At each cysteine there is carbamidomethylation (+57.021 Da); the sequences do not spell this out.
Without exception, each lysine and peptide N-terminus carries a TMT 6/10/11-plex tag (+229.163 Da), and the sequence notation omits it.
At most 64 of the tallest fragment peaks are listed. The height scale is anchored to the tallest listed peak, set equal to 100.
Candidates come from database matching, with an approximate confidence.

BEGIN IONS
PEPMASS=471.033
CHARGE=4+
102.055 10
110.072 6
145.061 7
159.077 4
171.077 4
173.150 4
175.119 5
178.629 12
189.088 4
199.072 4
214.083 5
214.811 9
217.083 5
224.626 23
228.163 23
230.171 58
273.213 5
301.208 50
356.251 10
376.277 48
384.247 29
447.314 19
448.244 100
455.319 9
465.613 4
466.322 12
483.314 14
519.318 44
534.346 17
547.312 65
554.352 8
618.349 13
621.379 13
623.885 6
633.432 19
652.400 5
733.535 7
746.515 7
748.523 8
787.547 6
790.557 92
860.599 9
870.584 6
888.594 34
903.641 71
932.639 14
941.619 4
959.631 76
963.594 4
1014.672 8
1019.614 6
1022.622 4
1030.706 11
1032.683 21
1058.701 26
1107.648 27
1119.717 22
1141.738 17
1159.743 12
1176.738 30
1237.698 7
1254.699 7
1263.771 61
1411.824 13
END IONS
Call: AM(+15.99)VASGSELGKK
Assignment confidence: 99%
Competing matches: none in contention
Matched intensity: 61%
Bond coverage: 11 of 11
Fragment assignments: 102.055: E immonium; 145.061: internal SG; 159.077: internal AS; 189.088: internal SE-CO; 199.072: internal SE-H2O; 217.083: internal SE; 230.171: cleaved tag; 273.213: a1; 301.208: b1; 376.277: y1; 384.247: b2-CH4SO; 448.244: b2; 483.314: b3-CH4SO; 519.318: a3; 547.312: b3; 554.352: b4-CH4SO; 618.349: b4; 733.535: y2; 790.557: y3; 903.641: y4; 1014.672: y5-H2O; 1032.683: y5; 1119.717: y6; 1176.738: y7; 1263.771: y8

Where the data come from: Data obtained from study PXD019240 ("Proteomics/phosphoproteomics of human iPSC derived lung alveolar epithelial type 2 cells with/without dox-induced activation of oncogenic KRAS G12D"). The sample is from Homo sapiens. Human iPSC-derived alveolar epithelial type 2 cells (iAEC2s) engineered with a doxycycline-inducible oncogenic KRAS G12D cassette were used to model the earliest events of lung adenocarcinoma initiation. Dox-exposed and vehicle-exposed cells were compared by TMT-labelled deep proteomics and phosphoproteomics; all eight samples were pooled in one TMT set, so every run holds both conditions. Conditions of this sample: strain: iPSC line with NKX2-1 GFP and SFTPC tdTomato reporters; material: iPSC-derived alveolar epithelial type 2 cells; genotype: doxycycline-inducible KRAS G12D in AAVS1; extract: whole proteome; tmt mix: doxycycline vs vehicle. The proteins had been digested by trypsin. Measured on Q Exactive HF-X. Fragments with a clear isotope pattern were recalculated as singly charged ions.